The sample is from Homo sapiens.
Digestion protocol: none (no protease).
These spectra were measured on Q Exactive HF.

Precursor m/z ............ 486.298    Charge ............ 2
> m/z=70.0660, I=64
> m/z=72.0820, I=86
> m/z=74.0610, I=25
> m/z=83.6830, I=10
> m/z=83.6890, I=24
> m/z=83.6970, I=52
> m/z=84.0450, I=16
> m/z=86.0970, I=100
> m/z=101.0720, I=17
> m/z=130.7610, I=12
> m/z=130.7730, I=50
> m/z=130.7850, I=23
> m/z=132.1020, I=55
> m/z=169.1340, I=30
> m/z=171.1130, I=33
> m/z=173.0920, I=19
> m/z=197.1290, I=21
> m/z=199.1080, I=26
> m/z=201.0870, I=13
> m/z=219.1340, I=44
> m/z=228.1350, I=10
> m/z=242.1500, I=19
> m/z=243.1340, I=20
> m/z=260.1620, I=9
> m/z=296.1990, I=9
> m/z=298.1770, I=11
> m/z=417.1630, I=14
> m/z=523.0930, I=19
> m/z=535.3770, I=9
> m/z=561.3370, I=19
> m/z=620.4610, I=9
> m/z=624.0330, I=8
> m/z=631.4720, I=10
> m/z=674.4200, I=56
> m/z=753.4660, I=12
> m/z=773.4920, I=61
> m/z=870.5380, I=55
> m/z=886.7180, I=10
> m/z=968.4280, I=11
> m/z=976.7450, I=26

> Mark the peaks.
132.1020	y1+ +L
219.1340	y2+ +S
561.3370	y5+ +RSV
674.4200	y6+ +L
773.4920	y7+ +V
870.5380	y8+ +P
199.1080	b2+ +TP
298.1770	b3+ +V
753.4660	b7+
74.0610	a1+
171.1130	a2+
169.1340	internal PV-CO
197.1290	internal PV
70.0660	immonium P
72.0820	immonium V
86.0970	immonium L/I

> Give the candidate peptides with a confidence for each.
TPVLRSVSL
Match confidence: very strong
Not ruled out: none

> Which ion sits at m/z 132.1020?
m/z 132.1020 represents y1+, namely the last residue (L), charge 1+.

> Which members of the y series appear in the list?
y1, y2, y5, y6, y7 and y8.

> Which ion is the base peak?
At m/z 86.0970: immonium L/I, corresponding to the immonium ion of leucine or isoleucine.

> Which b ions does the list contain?
b2, b3 and b7.